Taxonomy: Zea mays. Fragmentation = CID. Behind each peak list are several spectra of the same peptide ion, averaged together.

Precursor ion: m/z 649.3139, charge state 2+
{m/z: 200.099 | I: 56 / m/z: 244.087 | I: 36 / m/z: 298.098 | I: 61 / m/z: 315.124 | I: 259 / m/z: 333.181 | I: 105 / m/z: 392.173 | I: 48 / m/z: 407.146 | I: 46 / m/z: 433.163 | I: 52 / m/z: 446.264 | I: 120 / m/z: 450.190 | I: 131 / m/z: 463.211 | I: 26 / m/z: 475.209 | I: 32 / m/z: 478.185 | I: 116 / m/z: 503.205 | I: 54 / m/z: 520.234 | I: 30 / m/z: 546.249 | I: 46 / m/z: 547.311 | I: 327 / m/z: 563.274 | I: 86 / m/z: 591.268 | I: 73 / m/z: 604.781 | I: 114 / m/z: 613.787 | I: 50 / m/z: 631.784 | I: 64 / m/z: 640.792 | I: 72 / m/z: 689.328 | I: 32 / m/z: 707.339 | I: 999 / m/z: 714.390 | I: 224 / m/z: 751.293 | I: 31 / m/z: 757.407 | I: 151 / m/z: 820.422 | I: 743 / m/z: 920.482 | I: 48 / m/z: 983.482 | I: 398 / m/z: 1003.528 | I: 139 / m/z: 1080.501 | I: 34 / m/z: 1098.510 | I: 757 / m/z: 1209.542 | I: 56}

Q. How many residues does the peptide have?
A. 11 amino acid residues.

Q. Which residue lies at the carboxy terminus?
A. R = arginine.

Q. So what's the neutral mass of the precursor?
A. From (m/z − 1.00728) × 2 we get 1296.613 Da.

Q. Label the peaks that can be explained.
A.
333.181	y3+ +ASR
446.264	y4+ +L
547.311	y5+ +T
707.339	y6+ +C[+57.0215]
820.422	y7+ +L
983.482	y8+ +Y
1098.510	y9+ +D
613.787	y10++ +Q
200.099	b2+ +AQ
315.124	b3+ +D
478.185	b4+ +Y
591.268	b5+ +L
751.293	b6+ +C[+57.0215]
689.328	y6-H2O+
1080.501	y9-H2O+
1209.542	y10-NH3+
604.781	y10-H2O++
298.098	b3-NH3+
450.190	a4+
563.274	a5+
640.792	prec-NH3++
244.087	int QD
392.173	int DYL
407.146	int QDY
520.234	int QDYL

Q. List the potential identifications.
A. AQDYLC[+57.0215]TLASR (prob. 99%)

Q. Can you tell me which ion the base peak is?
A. m/z 707.339 represents y6+, namely the last 6 residues (CTLASR), charge 1+.